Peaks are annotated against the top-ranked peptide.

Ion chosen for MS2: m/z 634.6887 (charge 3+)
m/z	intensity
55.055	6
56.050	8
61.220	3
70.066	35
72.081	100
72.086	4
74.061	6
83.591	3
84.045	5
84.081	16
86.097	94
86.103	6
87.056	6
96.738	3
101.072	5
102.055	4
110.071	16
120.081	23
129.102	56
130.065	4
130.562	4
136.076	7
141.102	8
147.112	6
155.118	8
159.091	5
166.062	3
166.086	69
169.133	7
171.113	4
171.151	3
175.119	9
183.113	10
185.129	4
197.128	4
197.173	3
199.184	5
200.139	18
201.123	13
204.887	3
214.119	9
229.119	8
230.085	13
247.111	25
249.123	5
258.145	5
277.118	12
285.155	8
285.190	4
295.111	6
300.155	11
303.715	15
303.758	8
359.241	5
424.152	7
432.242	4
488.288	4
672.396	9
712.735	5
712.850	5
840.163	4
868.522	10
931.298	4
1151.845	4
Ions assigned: imm P (70.066) | imm V (72.081) | imm E-18 (84.045) | imm K-17 (84.081) | imm L/I (86.097) | imm E (102.055) | imm F (120.081) | PV-28 internal (169.133) | VA internal (171.113) | y1 (175.119) | b2-64 (183.113) | AL internal (185.129) | PV internal (197.128) | AK internal (200.139) | EV-28 internal (201.123) | VGG internal (214.119) | EV internal (229.119) | b2 (247.111) | FE-28 internal (249.123) | FE internal (277.118) | GGVA internal (285.155) | M[+15.9949]F internal (295.111) | y3 (359.241) | M[+15.9949]FE internal (424.152) | y4 (488.288) | y6 (672.396) | y8 (868.522)
Best hit: VM[+15.9949]FEVGGVAKPVALEALR (0.90)
Theoretical neutral mass: 1901.0445 Da
Matched intensity: 58%
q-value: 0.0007
Protein's organism: Fructobacillus tropaeoli
Observed mass: 1901.044 Da
Order not fixed by the main ion series: V1-M2, F3-K10, P11-V12, A13-L14, A16-L17

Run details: The material is from Fructobacillus tropaeoli. The sample: strain: CRL 2034; material: cell-free extract; medium: MRSf; time: 24 h growth; extract: size-exclusion chromatography selenium peak fraction, trypsin digest. Enzyme used for proteolysis: trypsin. Data were collected with HCD fragmentation on Q Exactive HF.